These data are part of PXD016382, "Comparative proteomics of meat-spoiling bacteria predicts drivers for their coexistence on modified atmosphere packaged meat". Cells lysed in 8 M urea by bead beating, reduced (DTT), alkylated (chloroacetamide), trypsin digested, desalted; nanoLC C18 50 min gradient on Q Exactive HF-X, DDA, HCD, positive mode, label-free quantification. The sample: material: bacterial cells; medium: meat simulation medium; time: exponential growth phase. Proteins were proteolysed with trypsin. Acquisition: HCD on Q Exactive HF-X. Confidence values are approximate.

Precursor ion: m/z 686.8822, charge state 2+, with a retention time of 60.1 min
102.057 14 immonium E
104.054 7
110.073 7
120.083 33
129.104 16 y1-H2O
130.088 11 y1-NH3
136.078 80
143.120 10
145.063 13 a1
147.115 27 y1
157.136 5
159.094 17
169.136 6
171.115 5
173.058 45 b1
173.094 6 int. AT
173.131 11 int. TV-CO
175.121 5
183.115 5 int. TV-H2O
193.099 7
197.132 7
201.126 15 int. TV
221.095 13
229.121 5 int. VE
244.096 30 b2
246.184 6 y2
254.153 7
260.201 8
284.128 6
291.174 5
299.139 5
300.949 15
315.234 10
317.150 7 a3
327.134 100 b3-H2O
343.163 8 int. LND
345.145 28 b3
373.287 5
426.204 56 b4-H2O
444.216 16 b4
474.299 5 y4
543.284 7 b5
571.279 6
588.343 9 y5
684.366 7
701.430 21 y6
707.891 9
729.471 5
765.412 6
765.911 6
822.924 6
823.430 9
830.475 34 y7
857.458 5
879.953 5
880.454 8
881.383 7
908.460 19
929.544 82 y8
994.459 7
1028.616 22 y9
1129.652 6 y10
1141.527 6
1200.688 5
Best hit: [+43.0058]-EATVVELNDLVK
Conf.: 0.90
Other contenders: none found
Modifications: carbamylation on the N-terminus | Calculated monoisotopic mass: 1371.7246 Da | Mass error: +18.4 ppm | Intensity explained: 61% | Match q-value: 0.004 | Source protein: Large ribosomal subunit protein bL12 (rplL, A0A1D2L462) | Protein positions: 14-25 | Stretches of unproven order: D9-L10